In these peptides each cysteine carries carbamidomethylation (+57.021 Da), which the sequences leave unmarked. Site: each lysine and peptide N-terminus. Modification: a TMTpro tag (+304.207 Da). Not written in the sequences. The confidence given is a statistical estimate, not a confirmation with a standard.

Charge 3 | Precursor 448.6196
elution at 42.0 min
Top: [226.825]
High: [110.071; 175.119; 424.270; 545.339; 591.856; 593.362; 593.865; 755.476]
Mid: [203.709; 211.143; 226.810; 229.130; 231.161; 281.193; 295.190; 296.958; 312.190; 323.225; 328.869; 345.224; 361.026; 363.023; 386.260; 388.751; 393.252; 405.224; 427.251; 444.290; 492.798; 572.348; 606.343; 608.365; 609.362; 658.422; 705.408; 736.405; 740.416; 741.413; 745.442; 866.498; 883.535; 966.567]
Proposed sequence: RQPLTVVAR (0.99)
Modifications: only the fixed ones; Calculated monoisotopic mass: 1342.8370 Da; Explained intensity: 28%; Bond coverage: 7 of 8; Protein's organism: Bdellovibrio bacteriovorus; Neutral mass: 1342.837 Da; Order not shown by the fragments: V7-A8
Matched peaks: 175.119 [y1]; 229.130 [y2-NH3]; 231.161 [b1(2+)]; 295.190 [b2(2+)]; 312.190 [int PLT]; 345.224 [y3]; 444.290 [y4]; 545.339 [y5]; 572.348 [b2-NH3]; 658.422 [y6]; 755.476 [y7]; 883.535 [y8]

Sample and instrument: The sample derives from Bdellovibrio bacteriovorus HD100. Conditions of this sample: strain: HD100 and K-12 MG1655; material: cell pellet; genotype: wild type; medium: Ca/HEPES buffer. The proteins had been digested by trypsin. Measured on Orbitrap Fusion Lumos.